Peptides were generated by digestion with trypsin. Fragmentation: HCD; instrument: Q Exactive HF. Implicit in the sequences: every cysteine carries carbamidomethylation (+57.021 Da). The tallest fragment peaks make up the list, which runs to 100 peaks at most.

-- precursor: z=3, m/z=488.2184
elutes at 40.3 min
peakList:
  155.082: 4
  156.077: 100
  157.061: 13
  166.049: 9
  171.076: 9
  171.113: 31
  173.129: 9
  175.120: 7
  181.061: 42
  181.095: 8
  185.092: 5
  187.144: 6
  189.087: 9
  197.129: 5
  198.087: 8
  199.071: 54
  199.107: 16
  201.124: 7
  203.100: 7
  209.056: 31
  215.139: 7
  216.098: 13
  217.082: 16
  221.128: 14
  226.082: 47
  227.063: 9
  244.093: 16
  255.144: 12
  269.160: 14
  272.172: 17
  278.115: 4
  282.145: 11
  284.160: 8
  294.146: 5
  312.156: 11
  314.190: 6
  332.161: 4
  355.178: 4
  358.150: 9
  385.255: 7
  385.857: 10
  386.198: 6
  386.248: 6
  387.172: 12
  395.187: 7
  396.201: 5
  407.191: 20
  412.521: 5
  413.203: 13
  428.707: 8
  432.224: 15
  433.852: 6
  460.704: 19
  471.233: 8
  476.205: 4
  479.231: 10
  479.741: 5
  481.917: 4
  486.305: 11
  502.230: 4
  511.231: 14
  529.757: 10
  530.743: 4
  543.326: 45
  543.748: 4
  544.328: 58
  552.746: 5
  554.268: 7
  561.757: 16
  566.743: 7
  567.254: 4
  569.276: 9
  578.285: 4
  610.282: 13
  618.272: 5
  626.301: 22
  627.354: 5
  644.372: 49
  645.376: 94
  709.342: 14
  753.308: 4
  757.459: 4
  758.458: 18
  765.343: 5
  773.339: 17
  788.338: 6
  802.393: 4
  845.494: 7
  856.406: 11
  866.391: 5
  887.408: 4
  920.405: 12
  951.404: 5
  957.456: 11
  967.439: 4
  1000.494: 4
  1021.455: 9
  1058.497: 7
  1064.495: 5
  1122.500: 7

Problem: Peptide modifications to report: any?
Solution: Yes, it has oxidation on M7.

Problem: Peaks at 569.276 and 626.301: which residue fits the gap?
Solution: Gap: 57.025 | Match: glycine (G) | Residue mass: 57.021

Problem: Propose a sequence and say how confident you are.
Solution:
1. ENPTTFM[+15.9949]GHYLH [99%]

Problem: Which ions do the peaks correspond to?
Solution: y1+ 156.077, a2+ 216.098, b2-H2O+ 226.082, b2-NH3+ 227.063, b2+ 244.093, y2+ 269.160, GHY internal 358.150, y6++ 387.172, y10+++ 407.191, y7-CH4SO++ 428.707, y3+ 432.224, y7++ 460.704, GHYL internal 471.233, y8-CH4SO++ 479.231, y8-H2O++ 502.230, y8++ 511.231, y9-CH4SO++ 529.757, y9-H2O++ 552.746, y9++ 561.757, y4+ 569.276, y10-CH4SO++ 578.285, y10++ 610.282, y5+ 626.301, y6-CH4SO+ 709.342, y6+ 773.339, y7-CH4SO+ 856.406, y7+ 920.405, y8-CH4SO+ 957.456, y8+ 1021.455, y9-CH4SO+ 1058.497, y9+ 1122.500